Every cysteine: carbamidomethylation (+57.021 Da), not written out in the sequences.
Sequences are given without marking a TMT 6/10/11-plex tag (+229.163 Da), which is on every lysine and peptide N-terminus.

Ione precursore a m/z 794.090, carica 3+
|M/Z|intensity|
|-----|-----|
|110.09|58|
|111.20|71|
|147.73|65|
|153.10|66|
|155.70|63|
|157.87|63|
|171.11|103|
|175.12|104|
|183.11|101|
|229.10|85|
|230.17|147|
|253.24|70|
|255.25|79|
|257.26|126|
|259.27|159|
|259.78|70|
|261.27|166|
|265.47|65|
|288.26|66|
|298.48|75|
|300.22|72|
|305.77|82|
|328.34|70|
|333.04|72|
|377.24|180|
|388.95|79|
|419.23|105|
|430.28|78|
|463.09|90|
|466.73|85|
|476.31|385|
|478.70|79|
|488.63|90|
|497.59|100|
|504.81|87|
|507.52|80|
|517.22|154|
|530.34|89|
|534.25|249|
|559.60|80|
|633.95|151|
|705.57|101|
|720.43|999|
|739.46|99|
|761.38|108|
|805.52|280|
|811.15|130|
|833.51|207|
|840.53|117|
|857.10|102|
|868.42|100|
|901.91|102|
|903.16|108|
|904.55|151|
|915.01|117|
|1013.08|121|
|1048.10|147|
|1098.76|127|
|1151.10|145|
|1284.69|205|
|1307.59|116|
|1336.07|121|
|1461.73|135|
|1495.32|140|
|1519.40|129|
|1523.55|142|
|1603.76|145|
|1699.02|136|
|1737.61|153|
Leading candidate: FVPFIAVASANCINIPMMR (0.90)
Elemental formula: C105[13C]4H175N26[15N]O26S3
Monoisotopic mass: 2379.2468 Da
Explained intensity: 33%
Backbone bonds with an ion: 8 of 18
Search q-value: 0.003
Protein match: Sideroflexin 1 (AM593_04273, A0A3L5TR51)
Precursor neutral mass: 2379.248 Da
Order not shown by the fragments: P3-F4, V7-I13, N14-I15, P16-M18
Annotated peaks:
m/z 175.12: y1
m/z 230.17: cleaved tag
m/z 377.24: b1
m/z 476.31: b2
m/z 517.22: y4-NH3
m/z 534.25: y4
m/z 720.43: b4
m/z 761.38: y6
m/z 805.52: a5
m/z 833.51: b5
m/z 904.55: b6

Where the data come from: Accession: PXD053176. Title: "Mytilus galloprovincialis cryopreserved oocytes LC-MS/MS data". The sample was prepared from Mytilus galloprovincialis. The sample: material: oocytes; multiplexed conditions: seawater control, DMSO 1.5 M, ethylene glycol 1.5 M, each cryoprotectant with flash freezing or monitored slow freezing; fraction: 8. The enzyme used for digestion was trypsin. Instrument | LTQ Orbitrap Elite.